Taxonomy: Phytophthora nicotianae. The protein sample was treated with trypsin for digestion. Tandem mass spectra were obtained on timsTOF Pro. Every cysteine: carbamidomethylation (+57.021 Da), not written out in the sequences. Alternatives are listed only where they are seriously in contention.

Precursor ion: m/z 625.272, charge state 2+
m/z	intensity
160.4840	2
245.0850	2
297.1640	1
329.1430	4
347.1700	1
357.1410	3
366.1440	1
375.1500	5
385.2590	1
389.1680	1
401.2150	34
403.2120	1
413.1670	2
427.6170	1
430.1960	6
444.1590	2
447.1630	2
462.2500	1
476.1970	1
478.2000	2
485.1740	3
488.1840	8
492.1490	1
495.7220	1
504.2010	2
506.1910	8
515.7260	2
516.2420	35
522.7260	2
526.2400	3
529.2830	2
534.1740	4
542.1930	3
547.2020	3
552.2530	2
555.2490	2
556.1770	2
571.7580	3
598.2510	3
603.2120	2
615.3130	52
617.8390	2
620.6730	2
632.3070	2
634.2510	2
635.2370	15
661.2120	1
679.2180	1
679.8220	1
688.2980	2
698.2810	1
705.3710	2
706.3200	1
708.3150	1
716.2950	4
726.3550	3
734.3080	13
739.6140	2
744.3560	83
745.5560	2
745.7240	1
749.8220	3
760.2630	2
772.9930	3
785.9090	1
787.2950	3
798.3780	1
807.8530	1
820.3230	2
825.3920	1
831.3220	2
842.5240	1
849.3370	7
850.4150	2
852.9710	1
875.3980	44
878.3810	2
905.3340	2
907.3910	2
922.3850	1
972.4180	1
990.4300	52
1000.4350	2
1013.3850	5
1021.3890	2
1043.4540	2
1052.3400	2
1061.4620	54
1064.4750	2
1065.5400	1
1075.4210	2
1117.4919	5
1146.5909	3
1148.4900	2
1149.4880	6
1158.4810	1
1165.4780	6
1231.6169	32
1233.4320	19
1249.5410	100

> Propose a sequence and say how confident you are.
TSADMEVDPER, 99%

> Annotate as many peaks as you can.
b4-H2O at 357.1410, b4 at 375.1500, y3 at 401.2150, a5 at 478.2000, b5-H2O at 488.1840, y8++ at 495.7220, b5 at 506.1910, y4 at 516.2420, y9-NH3++ at 522.7260, y5 at 615.3130, b6 at 635.2370, b7-H2O at 716.2950, y6-H2O at 726.3550, b7 at 734.3080, y6 at 744.3560, b8-H2O at 831.3220, b8 at 849.3370, y7 at 875.3980, y8-H2O at 972.4180, y8 at 990.4300, y9-H2O at 1043.4540, y9 at 1061.4620, b10 at 1075.4210, y10 at 1148.4900, parent at 1249.5410

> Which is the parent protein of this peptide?
ADP-dependent glucokinase (AM587_10008726, A0A0W8D424), residues 466 to 476; the same sequence is also encoded elsewhere (other genes: 5).

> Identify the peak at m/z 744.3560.
The ion observed at m/z 744.3560 is y6. It represents the last 6 residues (EVDPER), charge 1+.

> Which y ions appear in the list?
y3, y4, y5, y6, y7, y8, y9 and y10.

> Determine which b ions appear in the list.
b4, b5, b6, b7, b8 and b10.